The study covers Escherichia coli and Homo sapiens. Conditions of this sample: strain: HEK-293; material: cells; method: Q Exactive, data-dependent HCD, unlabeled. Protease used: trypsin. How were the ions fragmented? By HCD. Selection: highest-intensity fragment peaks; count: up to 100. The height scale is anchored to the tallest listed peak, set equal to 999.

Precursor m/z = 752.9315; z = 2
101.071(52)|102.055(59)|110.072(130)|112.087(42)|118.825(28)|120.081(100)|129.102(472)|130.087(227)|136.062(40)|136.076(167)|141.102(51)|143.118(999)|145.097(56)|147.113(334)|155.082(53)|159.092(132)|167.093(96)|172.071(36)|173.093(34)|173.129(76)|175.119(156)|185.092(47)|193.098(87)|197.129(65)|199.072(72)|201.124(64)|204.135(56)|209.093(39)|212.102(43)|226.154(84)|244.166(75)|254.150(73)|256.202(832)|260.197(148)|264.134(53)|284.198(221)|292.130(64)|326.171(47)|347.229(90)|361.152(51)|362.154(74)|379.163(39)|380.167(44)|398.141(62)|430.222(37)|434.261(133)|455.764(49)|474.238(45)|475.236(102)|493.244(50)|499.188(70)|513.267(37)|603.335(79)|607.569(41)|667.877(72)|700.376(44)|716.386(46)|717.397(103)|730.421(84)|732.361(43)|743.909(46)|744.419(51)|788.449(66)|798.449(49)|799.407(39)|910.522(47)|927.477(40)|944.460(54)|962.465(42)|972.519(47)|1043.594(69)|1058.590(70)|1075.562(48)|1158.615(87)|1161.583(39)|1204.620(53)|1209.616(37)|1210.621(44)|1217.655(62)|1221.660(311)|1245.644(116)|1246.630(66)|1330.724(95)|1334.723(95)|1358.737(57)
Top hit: [+57.0215]-LLYNRPGTVSSLK (prob. 0.85); alternatively none of these (prob. 0.15)
Modifications: carbamidomethylation on the N-terminus; Elemental formula: C67H113N19O20; Monoisotopic mass: 1503.8409 Da; Mass error: +5.0 ppm; Intensity explained: 60%; Bond coverage: 9 of 12; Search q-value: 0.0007; Species: Homo sapiens; Neutral mass: 1503.848 Da; Residues the ladder does not order: N4-R5, P6-T8
Interpreted peaks: {"143.118": "a1", "256.202": "a2", "129.102": "y1-H2O", "147.113": "y1", "1221.660": "y11", "130.087": "y1-NH3", "284.198": "b2", "136.076": "immonium Y", "260.197": "y2", "434.261": "y4", "1245.644": "b11", "717.397": "b5", "1334.723": "y12", "347.229": "y3", "1158.615": "b10", "173.129": "internal TV-CO", "667.877": "y12 2+", "1058.590": "y10", "788.449": "y8", "201.124": "internal TV", "1217.655": "a11", "1358.737": "b12", "1204.620": "y11-NH3", "155.082": "internal PG", "744.419": "p-NH3 2+", "972.519": "b8", "743.909": "p-H2O 2+", "700.376": "b5-NH3", "112.087": "immonium R-NH3"}